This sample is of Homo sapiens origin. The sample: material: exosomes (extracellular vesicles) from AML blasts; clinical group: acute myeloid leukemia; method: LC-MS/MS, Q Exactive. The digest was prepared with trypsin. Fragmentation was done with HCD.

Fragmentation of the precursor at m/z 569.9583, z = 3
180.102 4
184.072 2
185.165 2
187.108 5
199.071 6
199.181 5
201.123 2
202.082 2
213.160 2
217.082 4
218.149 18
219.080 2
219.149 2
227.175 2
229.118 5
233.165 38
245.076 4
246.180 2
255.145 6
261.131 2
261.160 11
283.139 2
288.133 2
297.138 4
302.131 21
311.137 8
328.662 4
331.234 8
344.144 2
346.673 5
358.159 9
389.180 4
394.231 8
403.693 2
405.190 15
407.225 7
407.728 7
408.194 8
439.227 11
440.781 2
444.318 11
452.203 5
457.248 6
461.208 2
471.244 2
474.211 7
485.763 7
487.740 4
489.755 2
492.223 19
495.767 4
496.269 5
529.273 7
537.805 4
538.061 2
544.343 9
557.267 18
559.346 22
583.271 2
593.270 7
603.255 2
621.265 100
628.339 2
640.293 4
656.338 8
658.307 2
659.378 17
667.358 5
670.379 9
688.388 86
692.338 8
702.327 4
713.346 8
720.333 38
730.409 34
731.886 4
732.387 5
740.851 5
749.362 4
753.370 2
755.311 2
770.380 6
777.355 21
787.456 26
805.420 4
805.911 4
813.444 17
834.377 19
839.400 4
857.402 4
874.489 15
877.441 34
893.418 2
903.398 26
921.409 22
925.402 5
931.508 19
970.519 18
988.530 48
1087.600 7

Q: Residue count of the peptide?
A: Number of residues: 16.

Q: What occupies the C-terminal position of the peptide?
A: Lysine, i.e. K.

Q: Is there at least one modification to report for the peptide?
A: Yes, record oxidation on M3.

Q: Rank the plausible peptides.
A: RTM[Oxidation]SEVGGSVEDLIAK
Estimated confidence: 99%
Not ruled out: n/a

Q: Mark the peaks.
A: {"184.072": "int. GGS-H2O", "187.108": "int. SV", "199.071": "int. SE-H2O", "199.181": "int. LI-CO", "201.123": "y2-NH3", "202.082": "int. GGS", "217.082": "int. SE", "218.149": "y2", "227.175": "int. LI", "229.118": "int. EV", "245.076": "int. ED", "302.131": "b5-H2O++", "311.137": "b5++", "331.234": "y3", "344.144": "int. VED", "358.159": "int. EDL", "389.180": "b7++", "394.231": "y7++", "405.190": "b3", "444.318": "y4", "452.203": "b9-H2O++", "457.248": "y9-H2O++", "461.208": "b9++", "471.244": "int. EDLI", "474.211": "b4-H2O", "485.763": "y10-H2O++", "492.223": "b4", "557.267": "b5-CH4SO", "559.346": "y5", "593.270": "a5", "603.255": "b5-H2O", "621.265": "b5", "656.338": "b6-CH4SO", "670.379": "y6-H2O", "688.388": "y6", "692.338": "a6", "702.327": "b6-H2O", "720.333": "b6", "749.362": "a7", "770.380": "b8-CH4SO", "777.355": "b7", "787.456": "y7", "834.377": "b8", "874.489": "y8", "893.418": "a9", "903.398": "b9-H2O", "921.409": "b9", "931.508": "y9", "970.519": "y10-H2O", "988.530": "y10", "1087.600": "y11"}

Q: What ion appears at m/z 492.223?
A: Ion: b4. m/z: 492.223. Corresponds to the first 4 residues (RTMS), charge 1+.